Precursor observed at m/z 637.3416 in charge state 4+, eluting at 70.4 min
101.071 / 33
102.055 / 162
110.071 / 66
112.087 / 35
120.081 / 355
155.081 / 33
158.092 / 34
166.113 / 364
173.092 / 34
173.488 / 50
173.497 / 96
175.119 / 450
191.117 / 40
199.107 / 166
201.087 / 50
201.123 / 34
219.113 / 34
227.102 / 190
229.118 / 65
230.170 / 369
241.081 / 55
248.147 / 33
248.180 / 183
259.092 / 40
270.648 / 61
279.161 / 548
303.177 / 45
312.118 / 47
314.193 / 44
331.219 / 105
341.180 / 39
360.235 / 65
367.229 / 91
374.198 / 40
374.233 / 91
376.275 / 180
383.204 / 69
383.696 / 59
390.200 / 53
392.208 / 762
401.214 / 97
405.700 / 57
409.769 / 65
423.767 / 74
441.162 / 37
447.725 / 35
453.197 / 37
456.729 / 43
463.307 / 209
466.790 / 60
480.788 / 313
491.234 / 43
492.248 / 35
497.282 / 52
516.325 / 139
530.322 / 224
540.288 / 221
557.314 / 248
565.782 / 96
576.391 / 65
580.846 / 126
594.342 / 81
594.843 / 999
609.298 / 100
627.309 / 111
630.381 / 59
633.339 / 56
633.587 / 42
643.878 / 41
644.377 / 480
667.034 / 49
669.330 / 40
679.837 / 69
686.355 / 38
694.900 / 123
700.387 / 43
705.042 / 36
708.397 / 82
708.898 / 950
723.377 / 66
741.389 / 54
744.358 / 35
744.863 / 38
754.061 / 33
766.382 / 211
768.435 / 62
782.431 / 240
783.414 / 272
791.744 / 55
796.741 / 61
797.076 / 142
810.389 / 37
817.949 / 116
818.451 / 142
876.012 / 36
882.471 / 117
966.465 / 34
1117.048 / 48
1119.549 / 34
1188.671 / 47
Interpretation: (tmt)-C(cam)K(tmt)VNVEVEFAEPEPERR (0.99)
Modified residues: a TMT 6/10/11-plex tag on the N-terminus, carbamidomethylation on C1 and a TMT 6/10/11-plex tag on K2
Chemical formula: C105[13C]8H182N28[15N]2O34S
Calculated monoisotopic mass: 2545.3365 Da
Error: +0.3 ppm
Share of listed intensity explained: 74%
Observed mass: 2545.337 Da
Residues whose order the peaks leave open: P14-E15
Ions assigned: imm. E at 102.055, imm. R-NH3 at 112.087, imm. F at 120.081, y(1)-NH3 at 158.092, y(2)(2+) at 166.113, int(AE-CO) at 173.092, y(1) at 175.119, int(FA-CO) at 191.117, int(EP-CO) at 199.107, int(AE) at 201.087, int(VE-CO) at 201.123, int(FA) at 219.113, int(EP) at 227.102, int(VE) at 229.118, tag ion at 230.170, y(4)-NH3(2+) at 270.648, y(4)(2+) at 279.161, y(2)-NH3 at 314.193, y(2) at 331.219, b(2)(2+) at 374.233, y(6)-H2O(2+) at 383.204, y(6)-NH3(2+) at 383.696, b(1) at 390.200, y(6)(2+) at 392.208, b(3)(2+) at 423.767, y(7)-H2O(2+) at 447.725, int(EPEP) at 453.197, y(7)(2+) at 456.729, b(4)(2+) at 480.788, y(8)(2+) at 492.248, b(5)(2+) at 530.322, y(4)-NH3 at 540.288, y(4) at 557.314, y(9)(2+) at 565.782, b(6)(2+) at 594.843, int(PEPER) at 609.298, b(7)(2+) at 644.377, y(5)-NH3 at 669.330, y(11)(2+) at 679.837, y(5) at 686.355, b(8)-NH3(2+) at 700.387, b(8)(2+) at 708.898, y(12)(2+) at 744.358, y(12)(2+)+i at 744.863, y(6)-NH3 at 766.382, b(9)(2+) at 782.431, y(6) at 783.414, b(10)(2+) at 817.949, b(10)(2+)+i at 818.451, b(11)(2+) at 882.471, y(8)-NH3 at 966.465, b(6) at 1188.671

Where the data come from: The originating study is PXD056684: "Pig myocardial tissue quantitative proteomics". The sample material stems from Sus scrofa domesticus. Sample details: strain: Large White; material: myocardial tissue. Digestion was done with trypsin. Note that the data were acquired on Orbitrap Fusion with HCD fragmentation.